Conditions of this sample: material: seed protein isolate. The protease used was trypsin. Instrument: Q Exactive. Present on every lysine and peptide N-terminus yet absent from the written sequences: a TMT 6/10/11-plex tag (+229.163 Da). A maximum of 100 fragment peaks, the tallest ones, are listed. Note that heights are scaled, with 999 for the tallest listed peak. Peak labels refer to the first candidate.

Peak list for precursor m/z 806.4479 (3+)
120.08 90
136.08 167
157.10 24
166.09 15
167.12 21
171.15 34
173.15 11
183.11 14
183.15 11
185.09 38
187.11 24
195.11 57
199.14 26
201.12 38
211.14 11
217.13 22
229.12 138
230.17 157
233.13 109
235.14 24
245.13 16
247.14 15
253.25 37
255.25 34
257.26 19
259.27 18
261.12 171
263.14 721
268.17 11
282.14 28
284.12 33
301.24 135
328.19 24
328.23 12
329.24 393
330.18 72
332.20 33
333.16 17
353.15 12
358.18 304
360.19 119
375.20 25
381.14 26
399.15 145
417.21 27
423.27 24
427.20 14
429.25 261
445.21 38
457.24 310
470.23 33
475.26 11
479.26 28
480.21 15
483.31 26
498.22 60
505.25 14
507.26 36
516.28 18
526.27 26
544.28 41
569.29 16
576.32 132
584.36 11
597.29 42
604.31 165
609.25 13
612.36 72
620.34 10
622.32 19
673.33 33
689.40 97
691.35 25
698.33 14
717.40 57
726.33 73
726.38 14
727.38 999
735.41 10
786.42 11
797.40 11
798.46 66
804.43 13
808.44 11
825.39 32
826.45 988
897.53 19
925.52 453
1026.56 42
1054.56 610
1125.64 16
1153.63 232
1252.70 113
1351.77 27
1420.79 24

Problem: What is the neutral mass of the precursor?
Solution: Using (m/z − 1.00728) × 3, the mass is 2416.322 Da.

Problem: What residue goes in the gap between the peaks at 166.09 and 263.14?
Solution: Gap 97.05: proline (P), residue mass 97.05.

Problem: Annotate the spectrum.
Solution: {"y(1)": 166.09, "y(2)": 263.14, "b(1)": 329.24, "b(3)": 483.31, "b(4)": 612.36, "b(5)": 727.38, "b(6)": 826.45, "b(7)": 925.52, "b(8)": 1054.56, "b(9)": 1153.63, "b(10)": 1252.70, "b(11)": 1351.77, "y(2)-18": 245.13, "b(6)-18": 808.44, "b(12)-18": 1420.79, "a(1)": 301.24, "a(4)": 584.36, "a(6)": 798.46, "a(7)": 897.53, "a(8)": 1026.56, "internal-SP-28": 157.10, "internal-PP-28": 167.12, "internal-VV-28": 171.15, "internal-LP-28": 183.15, "internal-SP": 185.09, "internal-VS": 187.11, "internal-PP": 195.11, "internal-VV": 199.14, "internal-VE-28": 201.12, "internal-LP": 211.14, "internal-VE": 229.12, "internal-PY-28": 233.13, "internal-VF": 247.14, "internal-PY": 261.12, "internal-SPP": 282.14, "internal-PGE": 284.12, "internal-VVE": 328.19, "internal-PPY": 358.18, "internal-PYV": 360.19, "internal-PGED": 399.15, "internal-SPPY": 445.21, "internal-PPYV": 457.24, "internal-PGEDV": 498.22, "internal-PYVF": 507.26, "internal-PGEDVV": 597.29, "internal-PPYVF": 604.31, "internal-PYVFL": 620.34, "internal-PPYVFL": 717.40, "immonium F": 120.08, "immonium Y": 136.08, "cleaved tag": 230.17}

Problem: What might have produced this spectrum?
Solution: {"VPGEDVVEVVVSPPYVFLPF": "firm, 99%"}

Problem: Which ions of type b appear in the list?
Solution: b1, b3, b4, b5, b6, b7, b8, b9, b10 and b11.